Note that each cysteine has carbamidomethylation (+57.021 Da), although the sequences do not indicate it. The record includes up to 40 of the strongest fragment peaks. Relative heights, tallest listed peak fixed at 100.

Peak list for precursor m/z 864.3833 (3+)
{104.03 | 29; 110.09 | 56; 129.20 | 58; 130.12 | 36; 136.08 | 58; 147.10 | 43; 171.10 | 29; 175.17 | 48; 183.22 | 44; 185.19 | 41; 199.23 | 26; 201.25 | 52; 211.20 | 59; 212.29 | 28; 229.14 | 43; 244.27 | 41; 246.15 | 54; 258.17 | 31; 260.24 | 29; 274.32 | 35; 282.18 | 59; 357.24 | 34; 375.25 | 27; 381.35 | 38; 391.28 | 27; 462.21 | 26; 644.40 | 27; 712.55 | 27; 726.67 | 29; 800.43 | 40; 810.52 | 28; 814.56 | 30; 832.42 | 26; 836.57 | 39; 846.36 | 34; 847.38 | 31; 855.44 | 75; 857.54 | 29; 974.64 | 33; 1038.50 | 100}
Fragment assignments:
147.10	y1
260.24	y2
810.52	y6
1038.50	y8
246.15	b2
375.25	b3
462.21	b4
726.67	b12 2+
104.03	Imm-M
110.09	Imm-H
136.08	Imm-Y
Match: MNESFDKDFSNHTPMMQQYLK
Confidence in the match: strong
Not ruled out: nothing close
Modified residues: none | Elemental formula: C112H167N29O36S3 | Calculated mass: 2590.1291 Da | Mass error: -0.4 ppm | Bond coverage: 8 of 20 | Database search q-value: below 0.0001 | Neutral mass: 2590.128 Da

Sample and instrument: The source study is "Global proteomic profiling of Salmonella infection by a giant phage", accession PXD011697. The analysed material came from Salmonella phage SPN3US. Conditions of this sample: material: cells; medium: M9CA medium with glucose. Proteolysis was carried out with trypsin. Source instrument: Orbitrap Fusion Lumos. MS2 resolution: low (0.5 m/z tolerance).